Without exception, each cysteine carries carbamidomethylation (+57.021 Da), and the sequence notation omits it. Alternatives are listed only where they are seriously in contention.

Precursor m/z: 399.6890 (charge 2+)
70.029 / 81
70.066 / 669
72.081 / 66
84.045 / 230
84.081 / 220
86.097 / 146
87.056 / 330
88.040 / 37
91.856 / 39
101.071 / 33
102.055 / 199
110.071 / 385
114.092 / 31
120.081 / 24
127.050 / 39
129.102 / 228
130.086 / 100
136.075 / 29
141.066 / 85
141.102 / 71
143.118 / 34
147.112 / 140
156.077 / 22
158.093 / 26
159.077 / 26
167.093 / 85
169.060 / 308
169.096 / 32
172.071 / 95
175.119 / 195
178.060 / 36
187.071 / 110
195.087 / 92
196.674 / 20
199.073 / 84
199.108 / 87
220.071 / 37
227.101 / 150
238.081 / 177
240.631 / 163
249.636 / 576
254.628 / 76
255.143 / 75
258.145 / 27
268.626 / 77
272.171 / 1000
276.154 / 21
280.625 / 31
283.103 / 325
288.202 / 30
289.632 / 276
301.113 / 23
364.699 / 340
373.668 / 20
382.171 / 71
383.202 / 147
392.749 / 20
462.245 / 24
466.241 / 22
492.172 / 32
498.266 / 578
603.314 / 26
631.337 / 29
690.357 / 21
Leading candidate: EGNPEPR (confidence 0.85); else something unlisted (confidence 0.15)
Mass error: -4.2 ppm
Matched intensity: 60%
Backbone bonds with an ion: 4 of 6
From protein: Dihydroorotate dehydrogenase (fumarate) (URA1, P28272)
Location: 54-60
Taxon: Saccharomyces cerevisiae
Assignments: 70.066 P immonium | 84.045 E-H2O immonium | 87.056 N immonium | 102.055 a1 | 158.093 y1-NH3 | 159.077 a2 | 169.060 b2-H2O | 172.071 GN internal | 175.119 y1 | 187.071 b2 | 199.108 PE-CO internal | 227.101 PE internal | 240.631 y4-H2O(2+) | 249.636 y4(2+) | 255.143 y2-NH3 | 272.171 y2 | 283.103 b3-H2O | 301.113 b3 | 383.202 y3-H2O | 498.266 y4

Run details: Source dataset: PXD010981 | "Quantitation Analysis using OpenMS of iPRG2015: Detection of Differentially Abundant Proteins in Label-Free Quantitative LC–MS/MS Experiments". The analysed material came from Saccharomyces cerevisiae. Sample details: strain: S288c (ATCC 204508); material: tryptic digest of whole cells with spiked-in protein digests; spike-in mixture: sample 1. Digestion of the proteins employed trypsin. Precursors were fragmented using HCD; instrument: Q Exactive.